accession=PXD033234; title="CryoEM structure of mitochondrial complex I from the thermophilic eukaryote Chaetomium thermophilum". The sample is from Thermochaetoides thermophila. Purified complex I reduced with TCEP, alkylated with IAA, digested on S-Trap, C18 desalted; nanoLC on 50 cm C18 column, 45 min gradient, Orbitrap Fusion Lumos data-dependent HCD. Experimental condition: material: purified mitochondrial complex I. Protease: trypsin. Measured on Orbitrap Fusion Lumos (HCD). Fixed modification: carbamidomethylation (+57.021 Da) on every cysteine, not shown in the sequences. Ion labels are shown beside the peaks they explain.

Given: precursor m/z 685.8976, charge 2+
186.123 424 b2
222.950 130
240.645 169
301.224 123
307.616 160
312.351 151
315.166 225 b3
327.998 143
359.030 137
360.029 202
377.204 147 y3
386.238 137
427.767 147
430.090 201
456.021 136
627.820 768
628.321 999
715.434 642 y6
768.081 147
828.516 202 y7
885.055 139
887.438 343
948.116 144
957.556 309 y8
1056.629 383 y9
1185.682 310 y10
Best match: GKEVELPLKTEK
Est. probability: 99%
Modifications: none
Chemical formula: C61H107N15O20
Precursor mass error: -0.8 ppm
Matched intensity: 38%
Cleavages seen: 6 of 11
Protein match: BTB domain-containing protein (CTHT_0050450, G0SD17)
Position in protein: 995-1006
Order not fixed by the main ion series: G1-K2, P7-K9, T10-K12